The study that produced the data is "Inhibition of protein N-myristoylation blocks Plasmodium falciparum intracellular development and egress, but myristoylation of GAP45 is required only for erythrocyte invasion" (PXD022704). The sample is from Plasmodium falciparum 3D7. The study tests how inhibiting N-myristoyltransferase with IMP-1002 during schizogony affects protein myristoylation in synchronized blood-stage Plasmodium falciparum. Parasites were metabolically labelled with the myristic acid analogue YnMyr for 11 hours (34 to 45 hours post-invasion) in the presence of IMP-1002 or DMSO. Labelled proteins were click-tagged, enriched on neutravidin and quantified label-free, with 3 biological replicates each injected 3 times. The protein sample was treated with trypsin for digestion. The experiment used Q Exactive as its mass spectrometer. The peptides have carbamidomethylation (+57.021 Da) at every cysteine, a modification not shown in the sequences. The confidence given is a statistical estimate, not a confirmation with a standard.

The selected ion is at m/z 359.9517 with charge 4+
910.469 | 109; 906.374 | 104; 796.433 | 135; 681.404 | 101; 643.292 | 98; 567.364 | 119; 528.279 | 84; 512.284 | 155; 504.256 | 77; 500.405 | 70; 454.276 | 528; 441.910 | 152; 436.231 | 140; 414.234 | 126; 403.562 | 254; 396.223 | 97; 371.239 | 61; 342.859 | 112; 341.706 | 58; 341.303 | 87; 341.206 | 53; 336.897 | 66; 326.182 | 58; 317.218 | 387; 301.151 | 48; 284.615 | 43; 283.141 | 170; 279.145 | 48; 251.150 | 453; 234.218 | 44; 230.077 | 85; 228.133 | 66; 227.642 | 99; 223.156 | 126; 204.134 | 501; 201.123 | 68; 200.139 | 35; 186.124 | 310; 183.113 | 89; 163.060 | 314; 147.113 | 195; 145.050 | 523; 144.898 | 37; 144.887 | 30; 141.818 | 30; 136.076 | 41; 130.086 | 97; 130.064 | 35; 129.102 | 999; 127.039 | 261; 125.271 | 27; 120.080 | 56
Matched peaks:
| m/z | ion |
|---|---|
| 147.113 | y1 +K |
| 204.134 | y2 +G |
| 317.218 | y3 +L |
| 454.276 | y4 +H |
| 227.642 | y4^2+ |
| 567.364 | y5 +L |
| 681.404 | y6 +N |
| 341.206 | y6^2+ |
| 796.433 | y7 +D |
| 910.469 | y8 +N |
| 512.284 | y9^2+ +L |
| 403.562 | y11^3+ +GK |
| 441.910 | y12^3+ +D |
| 414.234 | b4 |
| 129.102 | y1-H2O |
| 130.086 | y1-NH3 |
| 186.124 | y2-H2O |
| 396.223 | b4-H2O |
| 201.123 | a2 |
| 301.151 | internal-DGK |
Sequence: IDGKLNDNLHLGK (confidence 0.99)
Precursor error: -0.4 ppm
Share of listed intensity explained: 56%
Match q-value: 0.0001
Source protein: Merozoite surface protein 1 (MSP1, Q8I0U8)
Location: 1178-1190
Neutral mass: 1435.778 Da
Order taken from the database: G3-K4